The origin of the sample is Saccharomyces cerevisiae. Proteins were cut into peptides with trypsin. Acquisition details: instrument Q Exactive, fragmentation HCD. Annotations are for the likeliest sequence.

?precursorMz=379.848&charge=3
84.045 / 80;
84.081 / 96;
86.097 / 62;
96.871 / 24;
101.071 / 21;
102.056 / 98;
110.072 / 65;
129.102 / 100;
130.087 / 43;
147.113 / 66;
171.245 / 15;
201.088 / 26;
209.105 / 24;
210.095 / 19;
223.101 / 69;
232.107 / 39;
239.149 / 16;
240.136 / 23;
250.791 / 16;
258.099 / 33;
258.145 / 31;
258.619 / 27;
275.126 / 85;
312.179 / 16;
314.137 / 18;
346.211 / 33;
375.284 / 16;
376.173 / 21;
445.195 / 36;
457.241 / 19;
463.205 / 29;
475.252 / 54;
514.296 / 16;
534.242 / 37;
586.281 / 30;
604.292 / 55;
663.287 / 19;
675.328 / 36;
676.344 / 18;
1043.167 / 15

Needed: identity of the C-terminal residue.
K (lysine).

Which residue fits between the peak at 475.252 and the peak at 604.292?
Observed 129.040, residue mass 129.043, matched to glutamate (E).

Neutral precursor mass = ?
(m/z − 1.00728) × 3 = 1136.522 Da.

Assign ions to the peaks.
y(1) (147.113), y(3) (346.211), y(4) (475.252), y(5) (604.292), y(6) (675.328), b(2) (275.126), b(3) (376.173), b(4) (463.205), b(4) 2+ (232.107), b(5) (534.242), b(6) (663.287), y(1)-H2O (129.102), y(1)-NH3 (130.087), y(2)-NH3 (258.145), y(4)-H2O (457.241), y(5)-H2O (586.281), b(4)-H2O (445.195), b(4)-H2O 2+ (223.101), b(5)-H2O 2+ (258.619), internal AE (201.088), immonium E-H2O (84.045), immonium K-NH3 (84.081), immonium Q (101.071), immonium E (102.056), immonium H (110.072)

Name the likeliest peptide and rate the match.
HHTSAEEAQK - firm, 99%